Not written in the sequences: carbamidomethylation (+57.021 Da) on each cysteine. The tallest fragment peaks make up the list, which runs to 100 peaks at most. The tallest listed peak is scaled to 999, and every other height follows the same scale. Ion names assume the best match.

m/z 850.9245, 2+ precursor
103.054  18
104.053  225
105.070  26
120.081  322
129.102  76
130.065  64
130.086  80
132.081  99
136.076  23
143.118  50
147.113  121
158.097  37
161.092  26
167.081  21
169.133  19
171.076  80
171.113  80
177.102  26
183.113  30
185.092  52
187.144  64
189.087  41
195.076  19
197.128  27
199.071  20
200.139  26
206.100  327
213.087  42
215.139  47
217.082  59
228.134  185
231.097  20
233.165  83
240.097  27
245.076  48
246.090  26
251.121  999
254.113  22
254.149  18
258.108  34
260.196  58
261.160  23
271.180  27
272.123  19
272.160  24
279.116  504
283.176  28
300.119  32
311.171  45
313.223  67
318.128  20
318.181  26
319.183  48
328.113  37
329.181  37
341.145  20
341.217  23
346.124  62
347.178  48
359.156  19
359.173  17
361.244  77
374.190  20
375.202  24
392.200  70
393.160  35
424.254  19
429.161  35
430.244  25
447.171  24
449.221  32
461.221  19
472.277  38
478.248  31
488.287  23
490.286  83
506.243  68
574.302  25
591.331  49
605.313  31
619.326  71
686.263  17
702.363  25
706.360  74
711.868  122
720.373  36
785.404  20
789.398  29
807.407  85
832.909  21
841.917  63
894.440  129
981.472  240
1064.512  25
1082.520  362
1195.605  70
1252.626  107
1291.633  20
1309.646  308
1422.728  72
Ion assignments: 147.113 = y(1) +K | 260.196 = y(2) +L | 361.244 = y(3) +T | 490.286 = y(4) +E | 605.313 = y(5) +D | 706.360 = y(6) +T | 981.472 = y(9) +SST | 1082.520 = y(10) +T | 1195.605 = y(11) +L | 1252.626 = y(12) +G | 1309.646 = y(13) +G | 1422.728 = y(14) +I | 711.868 = y(14)++ | 785.404 = y(15)++ +F | 279.116 = b(2) +MF | 392.200 = b(3) +I | 449.221 = b(4) +G | 506.243 = b(5) +G | 619.326 = b(6) +L | 720.373 = b(7) +T | 807.407 = b(8) +S | 894.440 = b(9) +S | 129.102 = y(1)-H2O | 130.086 = y(1)-NH3 | 472.277 = y(4)-H2O | 1064.512 = y(10)-H2O | 1291.633 = y(13)-H2O | 374.190 = b(3)-H2O | 702.363 = b(7)-H2O | 789.398 = b(8)-H2O | 251.121 = a(2) | 478.248 = a(5) | 591.331 = a(6) | 841.917 = precursor-H2O++ | 143.118 = internal-IG-CO | 161.092 = internal-TS-CO | 171.076 = internal-TS-H2O | 171.113 = internal-IG | 187.144 = internal-LT-CO | 189.087 = internal-TS | 197.128 = internal-LT-H2O | 199.071 = internal-TD-H2O | 213.087 = internal-ET-H2O | 215.139 = internal-LT | 217.082 = internal-TD | 228.134 = internal-IGG | 231.097 = internal-ET | 233.165 = internal-FI-CO | 245.076 = internal-DE | 254.149 = internal-GLT-H2O | 261.160 = internal-FI | 272.160 = internal-GLT | 300.119 = internal-TTD-H2O | 318.128 = internal-TTD | 318.181 = internal-FIG | 328.113 = internal-TDE-H2O | 329.181 = internal-GGLT | 341.217 = internal-IGGL | 346.124 = internal-TDE | 375.202 = internal-FIGG | 447.171 = internal-TTDE | 104.053 = immonium M | 120.081 = immonium F
Top hit: MFIGGLTSSTTDETLK (0.99)
PTMs: none | Molecular formula: C73H121N17O27S | Monoisotopic mass: 1699.8339 Da | Intensity explained: 80% | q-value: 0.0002 | Neutral mass: 1699.834 Da | Order not fixed by the main ion series: none

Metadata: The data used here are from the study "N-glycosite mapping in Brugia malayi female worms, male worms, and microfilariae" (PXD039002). Sample species: Brugia malayi. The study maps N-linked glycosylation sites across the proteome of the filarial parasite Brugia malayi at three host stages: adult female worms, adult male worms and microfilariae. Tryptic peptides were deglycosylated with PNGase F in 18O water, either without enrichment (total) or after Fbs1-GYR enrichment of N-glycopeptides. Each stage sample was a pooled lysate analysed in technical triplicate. Conditions of this sample: material: microfilariae; time: microfilariae; treatment: PNGase F deglycosylation in 18O water; extract: total tryptic peptides (no enrichment). Protease for the digest: trypsin. Precursors were fragmented using HCD; instrument: Q Exactive.